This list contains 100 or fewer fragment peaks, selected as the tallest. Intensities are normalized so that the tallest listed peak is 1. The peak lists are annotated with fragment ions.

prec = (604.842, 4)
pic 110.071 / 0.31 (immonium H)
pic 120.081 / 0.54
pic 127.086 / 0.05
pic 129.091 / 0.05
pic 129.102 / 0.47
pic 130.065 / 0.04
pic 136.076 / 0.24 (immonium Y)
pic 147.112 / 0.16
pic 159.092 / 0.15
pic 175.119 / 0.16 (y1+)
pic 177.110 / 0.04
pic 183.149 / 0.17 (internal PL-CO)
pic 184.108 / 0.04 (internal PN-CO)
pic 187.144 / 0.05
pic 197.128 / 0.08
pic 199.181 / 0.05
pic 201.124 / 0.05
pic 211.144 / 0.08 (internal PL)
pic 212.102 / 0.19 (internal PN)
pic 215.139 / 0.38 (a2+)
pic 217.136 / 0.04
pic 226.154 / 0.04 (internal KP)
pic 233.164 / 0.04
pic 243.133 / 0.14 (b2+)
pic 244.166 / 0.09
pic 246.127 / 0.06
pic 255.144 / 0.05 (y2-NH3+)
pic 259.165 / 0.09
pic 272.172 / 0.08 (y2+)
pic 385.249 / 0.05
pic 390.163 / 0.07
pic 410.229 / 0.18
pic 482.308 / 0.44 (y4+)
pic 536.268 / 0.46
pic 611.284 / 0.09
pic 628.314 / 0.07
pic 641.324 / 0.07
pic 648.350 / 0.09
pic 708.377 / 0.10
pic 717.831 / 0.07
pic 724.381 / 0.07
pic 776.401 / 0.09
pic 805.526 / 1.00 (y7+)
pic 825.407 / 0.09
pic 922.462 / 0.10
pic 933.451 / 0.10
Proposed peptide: IEPNYGTLLMVDHKPLIPLPR
Match probability: 0.90
PTMs: none; Molecular formula: C112H182N28O29S; Bonds covered: 5 of 20; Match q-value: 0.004; From protein: Uncharacterized protein LOC725171 (725171, A0A7M7LRI7); Location: 72-92

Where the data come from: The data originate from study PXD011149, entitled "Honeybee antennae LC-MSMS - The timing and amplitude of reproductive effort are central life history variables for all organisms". The material is from Apis mellifera. Proteins were proteolysed with trypsin. What were the spectra measured on? Q Exactive.